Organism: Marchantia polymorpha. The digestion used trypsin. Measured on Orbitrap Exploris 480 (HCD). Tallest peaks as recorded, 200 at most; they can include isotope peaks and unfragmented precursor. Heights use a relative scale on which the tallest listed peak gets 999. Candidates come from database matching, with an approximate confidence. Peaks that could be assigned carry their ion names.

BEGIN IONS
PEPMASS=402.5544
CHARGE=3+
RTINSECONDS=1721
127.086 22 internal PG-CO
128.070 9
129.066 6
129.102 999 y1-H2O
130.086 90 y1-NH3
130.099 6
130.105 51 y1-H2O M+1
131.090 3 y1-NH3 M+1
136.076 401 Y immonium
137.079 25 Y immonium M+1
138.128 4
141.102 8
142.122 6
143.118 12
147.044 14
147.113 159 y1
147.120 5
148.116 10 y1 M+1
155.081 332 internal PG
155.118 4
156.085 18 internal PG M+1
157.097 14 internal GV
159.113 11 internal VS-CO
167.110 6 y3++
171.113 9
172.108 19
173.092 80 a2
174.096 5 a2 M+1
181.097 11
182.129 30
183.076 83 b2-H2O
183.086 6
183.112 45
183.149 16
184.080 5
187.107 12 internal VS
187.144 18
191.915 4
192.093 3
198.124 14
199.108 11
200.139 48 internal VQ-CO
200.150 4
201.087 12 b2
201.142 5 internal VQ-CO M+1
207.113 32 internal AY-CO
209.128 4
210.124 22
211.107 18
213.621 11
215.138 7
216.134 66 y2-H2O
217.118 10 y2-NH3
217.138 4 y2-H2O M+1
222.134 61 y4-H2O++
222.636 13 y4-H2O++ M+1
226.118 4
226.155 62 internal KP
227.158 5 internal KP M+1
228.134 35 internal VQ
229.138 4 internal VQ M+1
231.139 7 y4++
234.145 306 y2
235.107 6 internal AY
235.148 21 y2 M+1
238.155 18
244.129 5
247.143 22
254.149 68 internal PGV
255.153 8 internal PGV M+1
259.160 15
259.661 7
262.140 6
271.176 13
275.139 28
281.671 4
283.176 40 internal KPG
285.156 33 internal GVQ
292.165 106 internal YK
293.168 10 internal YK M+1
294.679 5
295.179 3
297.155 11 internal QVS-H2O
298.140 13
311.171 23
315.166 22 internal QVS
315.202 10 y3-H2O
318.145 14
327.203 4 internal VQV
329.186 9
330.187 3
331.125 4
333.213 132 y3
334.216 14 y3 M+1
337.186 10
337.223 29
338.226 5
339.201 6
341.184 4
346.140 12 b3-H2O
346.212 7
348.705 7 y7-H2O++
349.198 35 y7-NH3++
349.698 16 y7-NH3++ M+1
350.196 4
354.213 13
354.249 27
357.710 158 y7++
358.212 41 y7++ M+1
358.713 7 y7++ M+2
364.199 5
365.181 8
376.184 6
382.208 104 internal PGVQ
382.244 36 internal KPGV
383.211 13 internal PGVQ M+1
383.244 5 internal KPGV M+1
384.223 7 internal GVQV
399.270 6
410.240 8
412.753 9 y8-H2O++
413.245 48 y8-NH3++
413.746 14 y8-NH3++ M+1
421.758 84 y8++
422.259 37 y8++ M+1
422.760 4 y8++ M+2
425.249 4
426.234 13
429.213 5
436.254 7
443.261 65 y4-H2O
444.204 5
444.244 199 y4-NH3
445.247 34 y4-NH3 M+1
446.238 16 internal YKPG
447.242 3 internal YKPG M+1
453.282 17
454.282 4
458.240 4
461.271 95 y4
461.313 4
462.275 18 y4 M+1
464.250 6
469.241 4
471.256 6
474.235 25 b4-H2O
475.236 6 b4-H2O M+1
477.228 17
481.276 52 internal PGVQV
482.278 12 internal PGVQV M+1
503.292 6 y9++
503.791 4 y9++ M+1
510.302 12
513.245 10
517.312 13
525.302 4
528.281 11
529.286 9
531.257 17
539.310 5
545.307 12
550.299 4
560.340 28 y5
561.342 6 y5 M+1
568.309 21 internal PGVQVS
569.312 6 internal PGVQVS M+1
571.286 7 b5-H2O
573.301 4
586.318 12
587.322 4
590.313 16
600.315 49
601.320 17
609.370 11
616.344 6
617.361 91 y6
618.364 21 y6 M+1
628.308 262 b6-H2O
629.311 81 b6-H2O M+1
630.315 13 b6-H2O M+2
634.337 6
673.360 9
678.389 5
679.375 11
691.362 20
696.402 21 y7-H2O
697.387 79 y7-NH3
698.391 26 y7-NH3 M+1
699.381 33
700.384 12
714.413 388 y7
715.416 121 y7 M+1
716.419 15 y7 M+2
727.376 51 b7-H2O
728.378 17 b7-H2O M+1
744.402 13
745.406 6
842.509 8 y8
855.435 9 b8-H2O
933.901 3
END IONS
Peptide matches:
* EAYKPGVQVSK 0.99
Mods: none
Calculated monoisotopic mass: 1204.6452 Da
Precursor error: -3.2 ppm
Backbone bonds with an ion: 9 of 10
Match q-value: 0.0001
Taxon: Marchantia polymorpha